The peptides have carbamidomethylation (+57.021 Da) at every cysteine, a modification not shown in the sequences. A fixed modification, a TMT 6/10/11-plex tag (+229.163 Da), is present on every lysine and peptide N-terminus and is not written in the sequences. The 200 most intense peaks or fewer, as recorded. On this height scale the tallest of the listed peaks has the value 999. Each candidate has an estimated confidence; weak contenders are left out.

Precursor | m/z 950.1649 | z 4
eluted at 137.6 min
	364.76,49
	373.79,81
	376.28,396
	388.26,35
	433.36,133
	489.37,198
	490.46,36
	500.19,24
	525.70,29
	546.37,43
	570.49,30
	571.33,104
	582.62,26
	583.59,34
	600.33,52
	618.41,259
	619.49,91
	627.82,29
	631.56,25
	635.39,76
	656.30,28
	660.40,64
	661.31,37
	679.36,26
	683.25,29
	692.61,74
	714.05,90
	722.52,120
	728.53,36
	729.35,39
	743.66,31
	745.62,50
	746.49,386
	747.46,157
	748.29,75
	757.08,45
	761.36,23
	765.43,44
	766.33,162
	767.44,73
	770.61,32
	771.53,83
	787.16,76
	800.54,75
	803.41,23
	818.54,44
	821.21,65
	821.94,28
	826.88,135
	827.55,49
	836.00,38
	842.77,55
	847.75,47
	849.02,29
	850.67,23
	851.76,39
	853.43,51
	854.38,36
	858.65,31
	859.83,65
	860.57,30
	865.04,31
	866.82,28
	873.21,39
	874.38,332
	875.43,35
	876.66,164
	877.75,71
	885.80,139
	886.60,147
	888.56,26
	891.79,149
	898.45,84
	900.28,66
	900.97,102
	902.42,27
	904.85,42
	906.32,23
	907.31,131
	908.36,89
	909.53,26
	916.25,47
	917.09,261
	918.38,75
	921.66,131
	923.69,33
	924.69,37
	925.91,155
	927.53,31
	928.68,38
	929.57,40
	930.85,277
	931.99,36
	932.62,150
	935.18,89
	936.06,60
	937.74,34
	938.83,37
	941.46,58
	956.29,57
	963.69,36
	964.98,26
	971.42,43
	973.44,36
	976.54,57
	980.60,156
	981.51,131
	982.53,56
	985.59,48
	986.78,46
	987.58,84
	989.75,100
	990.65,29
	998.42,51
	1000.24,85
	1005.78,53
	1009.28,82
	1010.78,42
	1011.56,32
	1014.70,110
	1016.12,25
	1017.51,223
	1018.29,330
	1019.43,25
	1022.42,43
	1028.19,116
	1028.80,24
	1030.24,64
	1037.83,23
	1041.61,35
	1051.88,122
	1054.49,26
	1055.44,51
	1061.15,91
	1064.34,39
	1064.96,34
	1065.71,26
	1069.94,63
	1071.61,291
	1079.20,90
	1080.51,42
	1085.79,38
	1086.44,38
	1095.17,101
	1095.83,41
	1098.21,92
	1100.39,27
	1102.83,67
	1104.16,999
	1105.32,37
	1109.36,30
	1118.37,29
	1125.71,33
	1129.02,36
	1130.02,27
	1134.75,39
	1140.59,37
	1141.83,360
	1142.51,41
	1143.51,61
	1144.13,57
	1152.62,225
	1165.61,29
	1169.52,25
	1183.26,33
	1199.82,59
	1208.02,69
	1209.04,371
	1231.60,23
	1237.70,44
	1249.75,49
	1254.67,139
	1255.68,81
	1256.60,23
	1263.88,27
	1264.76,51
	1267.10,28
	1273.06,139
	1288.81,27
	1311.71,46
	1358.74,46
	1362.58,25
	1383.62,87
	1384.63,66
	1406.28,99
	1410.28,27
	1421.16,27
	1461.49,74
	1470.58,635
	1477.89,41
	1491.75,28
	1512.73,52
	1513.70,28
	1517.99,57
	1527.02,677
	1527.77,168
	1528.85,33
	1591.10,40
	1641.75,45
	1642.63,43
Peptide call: CNMMSQCLEEEEVEEEDS(+79.97)DREIQELK (confidence 0.90)
PTMs: phosphorylation on S18; Elemental formula: C144[13C]8H248N37[15N]2O63PS4; Monoisotopic mass: 3796.6231 Da; Matched intensity: 24%; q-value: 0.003
Fragment annotation: 376.28 [y1 +K]; 489.37 [y2 +L]; 618.41 [y3 +E]; 746.49 [y4 +Q]; 373.79 [y4++]; 771.53 [y10++]; 1014.70 [y14++]; 1079.20 [y15++ +E]; 1273.06 [y18++ +EEE]; 886.60 [y19+++ +L]; 635.39 [b3 +CNM]; 766.33 [b4 +M]; 853.43 [b5 +S]; 1254.67 [b8 +QCL]; 1383.62 [b9 +E]; 1641.75 [b11 +EE]; 1000.24 [b14++ +EVE]; 1527.02 [b22++]; 722.52 [y10-H3PO4++]; 1421.16 [b21-H3PO4++]; 925.91 [parent-H3PO4++++]; 490.46 [y2 M+1]; 619.49 [y3 M+1]; 747.46 [y4 M+1]; 767.44 [b4 M+1]; 854.38 [b5 M+1]; 1255.68 [b8 M+1]; 1384.63 [b9 M+1]; 1642.63 [b11 M+1]

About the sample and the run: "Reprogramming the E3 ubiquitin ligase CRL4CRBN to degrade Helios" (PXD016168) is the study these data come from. Organism(s): Homo sapiens. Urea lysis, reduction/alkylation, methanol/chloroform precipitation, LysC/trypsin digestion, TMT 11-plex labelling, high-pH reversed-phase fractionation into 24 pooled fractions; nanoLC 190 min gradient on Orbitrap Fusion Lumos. Conditions of this sample: run type: fraction series; strain: Jurkat; material: cells; health: T-cell acute lymphoblastic leukemia cell line; time: 4 hours; tmt channels: vehicle (DMSO) x3, ALV1 1 µM, ALV2 1 µM; fraction: 11. The proteins had been digested by trypsin. Acquisition details: instrument Orbitrap Fusion Lumos, fragmentation CID. MS2 resolution: low (0.5 m/z tolerance).